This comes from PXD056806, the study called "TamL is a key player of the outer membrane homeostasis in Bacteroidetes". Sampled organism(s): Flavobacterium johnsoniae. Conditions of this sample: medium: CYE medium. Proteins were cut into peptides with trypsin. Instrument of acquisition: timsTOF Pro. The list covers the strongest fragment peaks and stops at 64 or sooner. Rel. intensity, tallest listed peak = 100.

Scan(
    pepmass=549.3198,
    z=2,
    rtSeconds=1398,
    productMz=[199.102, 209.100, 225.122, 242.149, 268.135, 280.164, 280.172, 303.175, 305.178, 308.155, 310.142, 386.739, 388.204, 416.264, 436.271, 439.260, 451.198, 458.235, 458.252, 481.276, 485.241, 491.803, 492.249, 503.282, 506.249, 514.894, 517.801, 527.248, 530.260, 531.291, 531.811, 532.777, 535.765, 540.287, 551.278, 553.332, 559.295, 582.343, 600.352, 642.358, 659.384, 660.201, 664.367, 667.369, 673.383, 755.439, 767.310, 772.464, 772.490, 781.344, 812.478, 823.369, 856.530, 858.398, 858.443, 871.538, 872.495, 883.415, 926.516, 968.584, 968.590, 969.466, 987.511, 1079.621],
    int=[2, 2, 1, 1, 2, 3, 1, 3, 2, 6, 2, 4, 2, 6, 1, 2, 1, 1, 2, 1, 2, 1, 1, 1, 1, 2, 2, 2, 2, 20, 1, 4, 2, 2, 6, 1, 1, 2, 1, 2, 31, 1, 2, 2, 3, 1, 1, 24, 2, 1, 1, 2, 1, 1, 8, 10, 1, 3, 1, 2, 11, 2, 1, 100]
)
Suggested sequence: EPVIKDIQR - confident
Precursor mass error: +0.9 ppm | Bonds covered: 7 of 8 | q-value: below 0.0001 | Organism: Flavobacterium johnsoniae | Order not shown by the fragments: Q8-R9
Fragment assignments: 659.384 -> y5+, 772.464 -> y6+, 531.291 -> y4+, 968.590 -> y8+, 871.538 -> y7+, 416.264 -> y3+, 386.739 -> y6++, 303.175 -> y2+, 642.358 -> y5-NH3+, 664.367 -> b6-H2O+, 439.260 -> b4+, 436.271 -> y7++, 553.332 -> internal-PVIKD, 755.439 -> y6-NH3+